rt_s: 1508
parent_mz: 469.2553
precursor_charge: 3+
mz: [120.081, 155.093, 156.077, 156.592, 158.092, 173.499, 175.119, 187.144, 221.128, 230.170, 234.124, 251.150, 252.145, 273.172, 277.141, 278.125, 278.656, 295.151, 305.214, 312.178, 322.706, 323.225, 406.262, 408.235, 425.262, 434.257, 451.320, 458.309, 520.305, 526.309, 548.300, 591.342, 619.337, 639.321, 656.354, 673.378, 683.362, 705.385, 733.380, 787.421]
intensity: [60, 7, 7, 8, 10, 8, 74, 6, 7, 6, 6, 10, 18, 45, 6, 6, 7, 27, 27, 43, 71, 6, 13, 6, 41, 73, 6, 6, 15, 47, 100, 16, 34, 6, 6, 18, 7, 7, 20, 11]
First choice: [TMTpro]-ENANFTIHR (confidence 0.99)
Modified residues: a TMTpro tag on the N-terminus; Formula: C55[13C]7H97N17[15N]2O18; Theoretical neutral mass: 1404.7435 Da; Error: +0.4 ppm; Explained intensity: 74%; Backbone bonds with an ion: 8 of 8; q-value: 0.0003; Precursor neutral mass: 1404.744 Da; Order not fixed by the main ion series: none
Fragment matches: immonium F (120.08), y2 2+ (156.59), y1-NH3 (158.09), y1 (175.12), internal IH (251.15), y2-NH3 (295.15), intact tag (305.21), y2 (312.18), a1 (406.26), y3-NH3 (408.24), y3 (425.26), b1 (434.26), a2 (520.31), y4 (526.31), b2 (548.30), a3 (591.34), b3 (619.34), y5-NH3 (656.35), y5 (673.38), a4 (705.39), b4 (733.38), y6 (787.42)

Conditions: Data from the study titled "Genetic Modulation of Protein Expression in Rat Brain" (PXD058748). Species sampled: Rattus norvegicus. Recorded for this sample: material: whole brain. The proteins underwent trypsin digestion. Acquisition details: instrument Orbitrap Fusion, fragmentation HCD.